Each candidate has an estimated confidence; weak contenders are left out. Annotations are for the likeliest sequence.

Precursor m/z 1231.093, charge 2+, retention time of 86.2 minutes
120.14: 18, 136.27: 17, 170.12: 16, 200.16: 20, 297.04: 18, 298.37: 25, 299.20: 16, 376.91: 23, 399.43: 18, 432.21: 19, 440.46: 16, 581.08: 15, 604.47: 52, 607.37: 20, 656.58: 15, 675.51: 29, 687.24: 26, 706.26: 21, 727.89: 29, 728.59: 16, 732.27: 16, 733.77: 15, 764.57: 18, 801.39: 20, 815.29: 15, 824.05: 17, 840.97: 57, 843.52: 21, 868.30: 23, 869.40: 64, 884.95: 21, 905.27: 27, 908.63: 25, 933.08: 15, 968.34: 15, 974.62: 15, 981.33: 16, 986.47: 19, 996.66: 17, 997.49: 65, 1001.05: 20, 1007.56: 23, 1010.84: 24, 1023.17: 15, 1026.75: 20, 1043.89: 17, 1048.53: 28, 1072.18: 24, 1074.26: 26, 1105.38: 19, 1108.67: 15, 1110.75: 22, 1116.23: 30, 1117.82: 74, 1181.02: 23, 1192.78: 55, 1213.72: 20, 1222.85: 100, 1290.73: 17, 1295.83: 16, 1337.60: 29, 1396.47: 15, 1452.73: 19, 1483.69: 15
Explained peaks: 120.14 [immonium F] | 136.27 [immonium Y] | 200.16 [a(2)] | 298.37 [b(3)-NH3] | 604.47 [y(6)] | 607.37 [b(5)-H2O] | 732.27 [y(7)] | 764.57 [b(7)-NH3] | 840.97 [y(15)²⁺] | 869.40 [y(8)] | 997.49 [y(9)] | 1074.26 [y(19)²⁺] | 1108.67 [b(20)²⁺ or y(20)-H2O²⁺] | 1110.75 [y(10)] | 1117.82 [y(20)²⁺] | 1337.60 [y(12)] | 1452.73 [y(13)]
Proposed sequence: NLSYFGVDLDQVLQHQGEDGAR - 0.98
Molecular formula: C106H161N31O37; Calculated mass: 2460.1670 Da; Bonds covered: 10 of 21; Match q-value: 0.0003; Neutral mass: 2460.171 Da; Stretches of unproven order: N1-L2, Y4-V7, D8-L9, Q11-V12, G17-R22

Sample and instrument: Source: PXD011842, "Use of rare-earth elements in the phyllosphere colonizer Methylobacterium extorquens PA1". Sampled organism(s): Methylorubrum extorquens PA1. Experimental condition: strain: PA1; material: bacterial cells. Peptides were generated by digestion with trypsin. Fragmentation was carried out by HCD, with Orbitrap Fusion as the instrument. Fragment m/z values are accurate only to about 0.5.